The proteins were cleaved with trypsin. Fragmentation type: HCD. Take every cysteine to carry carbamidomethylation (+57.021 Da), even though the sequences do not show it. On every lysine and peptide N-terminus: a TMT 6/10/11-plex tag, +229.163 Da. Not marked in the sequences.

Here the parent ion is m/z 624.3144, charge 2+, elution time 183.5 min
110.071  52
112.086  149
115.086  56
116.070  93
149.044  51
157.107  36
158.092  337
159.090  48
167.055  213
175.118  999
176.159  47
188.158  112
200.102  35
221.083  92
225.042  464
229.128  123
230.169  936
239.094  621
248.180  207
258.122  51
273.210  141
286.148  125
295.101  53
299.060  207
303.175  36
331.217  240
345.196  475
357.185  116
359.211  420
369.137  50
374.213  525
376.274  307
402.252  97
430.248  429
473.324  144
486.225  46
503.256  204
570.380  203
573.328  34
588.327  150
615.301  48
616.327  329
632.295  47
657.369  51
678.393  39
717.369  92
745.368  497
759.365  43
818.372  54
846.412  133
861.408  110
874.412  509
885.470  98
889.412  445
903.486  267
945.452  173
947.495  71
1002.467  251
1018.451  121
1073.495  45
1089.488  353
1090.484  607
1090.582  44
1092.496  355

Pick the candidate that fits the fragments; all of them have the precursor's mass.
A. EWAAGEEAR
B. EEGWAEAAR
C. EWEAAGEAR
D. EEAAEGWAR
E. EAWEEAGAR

(E)

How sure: 99%
Labelled peaks:
| m/z | ion |
|---|---|
| 175.12 | y_1 |
| 303.18 | y_3 |
| 374.21 | y_4 |
| 503.26 | y_5 |
| 632.30 | y_6 |
| 818.37 | y_7 |
| 889.41 | y_8 |
| 359.21 | b_1 |
| 430.25 | b_2 |
| 616.33 | b_3 |
| 745.37 | b_4 |
| 874.41 | b_5 |
| 945.45 | b_6 |
| 1002.47 | b_7 |
| 1073.50 | b_8 |
| 157.11 | y_1-H2O |
| 158.09 | y_1-NH3 |
| 229.13 | y_2-NH3 |
| 286.15 | y_3-NH3 |
| 357.19 | y_4-NH3 |
| 486.23 | y_5-NH3 |
| 331.22 | a_1 |
| 402.25 | a_2 |
| 588.33 | a_3 |
| 717.37 | a_4 |
| 846.41 | a_5 |
| 615.30 | parent-H2O^2 |
| 200.10 | int(AGA) |
| 258.12 | int(AW) |
| 112.09 | immonium R-NH3 |
| 159.09 | immonium W |
| 230.17 | tag ion |